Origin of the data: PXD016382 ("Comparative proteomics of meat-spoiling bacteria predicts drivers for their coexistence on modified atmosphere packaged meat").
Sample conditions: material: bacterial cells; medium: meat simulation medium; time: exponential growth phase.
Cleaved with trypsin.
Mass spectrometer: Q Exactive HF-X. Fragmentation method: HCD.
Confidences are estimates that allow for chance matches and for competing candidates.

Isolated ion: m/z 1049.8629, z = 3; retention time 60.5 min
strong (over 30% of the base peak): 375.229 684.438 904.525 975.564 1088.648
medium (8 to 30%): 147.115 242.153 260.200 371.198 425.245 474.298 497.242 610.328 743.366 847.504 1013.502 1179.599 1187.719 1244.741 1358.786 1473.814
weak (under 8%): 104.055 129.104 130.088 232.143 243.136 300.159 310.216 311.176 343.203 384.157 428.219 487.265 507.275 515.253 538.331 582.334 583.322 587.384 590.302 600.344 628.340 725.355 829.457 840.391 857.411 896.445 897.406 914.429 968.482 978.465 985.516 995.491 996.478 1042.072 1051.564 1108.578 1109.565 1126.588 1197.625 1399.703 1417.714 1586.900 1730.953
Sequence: ALAAGGHVVMLGSMLAGTDESPGEFEIFQGR
Chance of being right: 60%
Observed mass: 3146.567 Da
Peak assignments:
- y2, 232.143
- y4, 507.275
- y10, 1179.599
- y10^2+, 590.302
- M immonium, 104.055